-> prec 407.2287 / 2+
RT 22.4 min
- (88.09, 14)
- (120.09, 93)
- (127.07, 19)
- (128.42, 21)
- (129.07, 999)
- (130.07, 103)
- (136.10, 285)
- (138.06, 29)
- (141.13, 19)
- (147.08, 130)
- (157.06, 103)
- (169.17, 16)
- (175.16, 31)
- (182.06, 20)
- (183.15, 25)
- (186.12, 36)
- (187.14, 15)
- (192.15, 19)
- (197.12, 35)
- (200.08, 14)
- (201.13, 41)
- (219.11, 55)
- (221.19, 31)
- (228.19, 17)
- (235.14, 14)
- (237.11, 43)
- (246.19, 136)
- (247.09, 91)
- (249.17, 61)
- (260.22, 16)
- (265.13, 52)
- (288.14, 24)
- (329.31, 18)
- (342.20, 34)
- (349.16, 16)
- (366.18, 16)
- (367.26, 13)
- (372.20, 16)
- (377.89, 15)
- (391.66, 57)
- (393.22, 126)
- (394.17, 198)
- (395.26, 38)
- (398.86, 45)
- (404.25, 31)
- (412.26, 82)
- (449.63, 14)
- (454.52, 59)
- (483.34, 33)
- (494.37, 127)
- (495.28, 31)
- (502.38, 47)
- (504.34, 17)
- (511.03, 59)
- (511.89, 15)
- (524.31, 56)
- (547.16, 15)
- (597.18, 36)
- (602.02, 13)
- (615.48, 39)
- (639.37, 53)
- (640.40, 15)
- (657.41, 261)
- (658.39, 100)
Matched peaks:
- y1 +K, 147.08
- y2 +V, 246.19
- y3 +F, 393.22
- y4 +T, 494.37
- y5 +Y, 657.41
- b2 +GV, 157.06
- a2, 129.07
- Imm-F, 120.09
- Imm-Y, 136.10
- y4 iso1, 495.28
- y5 iso1, 658.39
Possible identities: {"GVYTFVK": "probable"}
Theoretical neutral mass: 812.4432 Da
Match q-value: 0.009
Protein: peptidylprolyl isomerase (Ccel_3089, B8I055)

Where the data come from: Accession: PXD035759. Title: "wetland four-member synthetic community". Sample conditions: organism: Ruminiclostridium cellulolyticum + Desulfovibrio vulgaris + Methanospirillum hungatei + Methanosaeta concilii; strain: H10 + Hildenborough + JF-1 + GP6; material: cells (quad-culture cell pellet); medium: modified VM medium with 10 g/L cellulose. The proteins underwent trypsin digestion. The peptide ions were fragmented by HCD; the mass spectrometer was LTQ Orbitrap Elite. Expect fragment mass errors of up to 0.5 m/z.